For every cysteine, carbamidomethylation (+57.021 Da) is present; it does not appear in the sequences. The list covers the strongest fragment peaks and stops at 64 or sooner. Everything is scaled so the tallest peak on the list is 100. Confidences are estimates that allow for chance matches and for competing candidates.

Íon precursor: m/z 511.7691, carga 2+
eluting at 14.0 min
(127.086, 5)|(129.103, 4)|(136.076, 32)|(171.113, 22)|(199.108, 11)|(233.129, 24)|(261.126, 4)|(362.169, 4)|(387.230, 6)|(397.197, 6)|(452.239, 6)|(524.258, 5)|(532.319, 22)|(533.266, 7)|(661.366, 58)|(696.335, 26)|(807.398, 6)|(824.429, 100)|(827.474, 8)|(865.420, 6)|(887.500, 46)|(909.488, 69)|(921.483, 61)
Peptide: TPYEQTRK
Probability: 99%
Mods: none | Theoretical neutral mass: 1021.5193 Da | Explained intensity: 66% | Cleavages seen: 4 of 7 | Precursor neutral mass: 1021.524 Da
Fragment ions: y(1)-H2O 129.103 | immonium Y 136.076 | a(2) 171.113 | b(2) 199.108 | PY-CO internal 233.129 | PY internal 261.126 | b(3) 362.169 | y(7)-H2O^2 452.239 | y(4) 532.319 | y(5) 661.366 | y(6)-NH3 807.398 | y(6) 824.429 | y(7) 921.483

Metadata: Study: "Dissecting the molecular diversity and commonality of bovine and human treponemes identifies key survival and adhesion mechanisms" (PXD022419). Conditions of this sample: material: cell pellet. Digestion protease: trypsin. The mass spectrometer used for acquisition was Q Exactive.